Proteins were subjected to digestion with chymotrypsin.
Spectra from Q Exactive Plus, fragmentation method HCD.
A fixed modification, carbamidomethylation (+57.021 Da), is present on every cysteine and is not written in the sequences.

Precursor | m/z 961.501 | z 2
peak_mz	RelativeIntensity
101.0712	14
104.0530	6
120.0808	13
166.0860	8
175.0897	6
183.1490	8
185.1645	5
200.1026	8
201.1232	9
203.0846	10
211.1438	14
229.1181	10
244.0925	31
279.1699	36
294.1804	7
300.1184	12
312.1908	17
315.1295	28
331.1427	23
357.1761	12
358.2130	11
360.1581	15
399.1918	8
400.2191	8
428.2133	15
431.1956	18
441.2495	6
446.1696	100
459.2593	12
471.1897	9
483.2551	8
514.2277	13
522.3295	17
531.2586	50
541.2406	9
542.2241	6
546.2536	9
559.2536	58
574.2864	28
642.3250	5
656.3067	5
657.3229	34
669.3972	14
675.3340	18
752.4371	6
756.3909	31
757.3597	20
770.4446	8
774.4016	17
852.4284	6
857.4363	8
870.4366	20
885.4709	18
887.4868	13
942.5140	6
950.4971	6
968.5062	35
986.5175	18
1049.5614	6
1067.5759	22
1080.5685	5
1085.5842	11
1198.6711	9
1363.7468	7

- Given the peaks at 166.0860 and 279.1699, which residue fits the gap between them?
  The step is 113.0839; leucine or isoleucine (L/I) has residue mass 113.0841 and matches it.

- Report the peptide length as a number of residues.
  The peptide has 17 residues.

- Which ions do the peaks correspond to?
  b(4) 446.1696, b(5) 559.2536, a(5) 531.2586, y(2) 279.1699, int PIFTD 574.2864, int AQD 315.1295, b(3) 331.1427, b(8) 870.4366, int PIFTDT 675.3340, int PLT 312.1908, int PLTPI 522.3295, int AQDI 428.2133, int PLTPIF 669.3972, Imm-Q 101.0712, Imm-F 120.0808, int TPIF 459.2593, int QDI 357.1761, int PIF 358.2130, b(2) 203.0846, b(5)-H2O 541.2406, y(1) 166.0860, int PLT-H2O 294.1804, y(12) 1363.7468, b(8)-H2O 852.4284, a(2) 175.0897, Imm-M 104.0530, b(5)-NH3 542.2241, b(10) 1080.5685, b(6) 656.3067

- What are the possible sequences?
  MAQDIPLTPIFTDTVIF
Match confidence: 99%
Runners-up: none close